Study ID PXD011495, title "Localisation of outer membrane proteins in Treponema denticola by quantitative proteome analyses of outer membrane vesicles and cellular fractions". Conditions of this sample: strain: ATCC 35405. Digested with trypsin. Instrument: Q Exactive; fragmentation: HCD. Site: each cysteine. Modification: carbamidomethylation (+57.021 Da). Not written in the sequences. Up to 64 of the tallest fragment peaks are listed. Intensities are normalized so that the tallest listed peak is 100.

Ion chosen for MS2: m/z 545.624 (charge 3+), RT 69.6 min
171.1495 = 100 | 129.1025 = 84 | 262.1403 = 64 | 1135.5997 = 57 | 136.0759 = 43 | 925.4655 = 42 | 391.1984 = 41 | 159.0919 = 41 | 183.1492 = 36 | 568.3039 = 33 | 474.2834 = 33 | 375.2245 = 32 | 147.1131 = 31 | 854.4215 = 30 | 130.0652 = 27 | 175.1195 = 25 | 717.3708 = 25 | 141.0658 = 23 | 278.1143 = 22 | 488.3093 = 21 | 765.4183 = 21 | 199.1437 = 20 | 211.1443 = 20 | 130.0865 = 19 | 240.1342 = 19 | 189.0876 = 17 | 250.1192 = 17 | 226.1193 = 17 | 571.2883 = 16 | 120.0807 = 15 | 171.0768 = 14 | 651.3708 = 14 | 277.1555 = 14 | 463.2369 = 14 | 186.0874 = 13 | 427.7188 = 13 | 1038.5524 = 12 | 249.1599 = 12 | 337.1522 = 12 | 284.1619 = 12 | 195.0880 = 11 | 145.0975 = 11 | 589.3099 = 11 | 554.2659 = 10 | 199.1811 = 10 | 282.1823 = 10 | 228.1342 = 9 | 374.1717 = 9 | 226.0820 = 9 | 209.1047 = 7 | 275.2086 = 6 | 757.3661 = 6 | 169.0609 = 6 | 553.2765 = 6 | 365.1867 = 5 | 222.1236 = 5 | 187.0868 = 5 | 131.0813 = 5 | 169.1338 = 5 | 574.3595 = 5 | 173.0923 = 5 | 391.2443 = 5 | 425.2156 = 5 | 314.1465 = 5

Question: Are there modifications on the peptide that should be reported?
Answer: No reportable modification.

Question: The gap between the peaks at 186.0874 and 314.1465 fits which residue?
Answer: A gap of 128.0591 fits glutamine (Q), residue mass 128.0586.

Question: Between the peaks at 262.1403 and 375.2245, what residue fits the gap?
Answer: gap=113.0842; residue=leucine or isoleucine (L/I); residue mass=113.0841

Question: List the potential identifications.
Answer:
  ANQKEWINYLIDK (99%)

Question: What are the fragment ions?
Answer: y1 147.1131 | y2 262.1403 | y3 375.2245 | y4 488.3093 | y5 651.3708 | y6 765.4183 | b2 186.0874 | b3 314.1465 | b5 571.2883 | b6 757.3661 | y1-18 129.1025 | y1-17 130.0865 | b2-17 169.0609 | b4-17 425.2156 | b5-18 553.2765 | internal INY 391.1984 | Y immonium 136.0759 | W immonium 159.0919

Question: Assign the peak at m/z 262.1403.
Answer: The signal at m/z 262.1403 is annotated y2: the last 2 residues (DK), charge 1+.

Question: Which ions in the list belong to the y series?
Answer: y1, y2, y3, y4, y5 and y6.

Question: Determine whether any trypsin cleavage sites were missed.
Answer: The count is 1, after K4.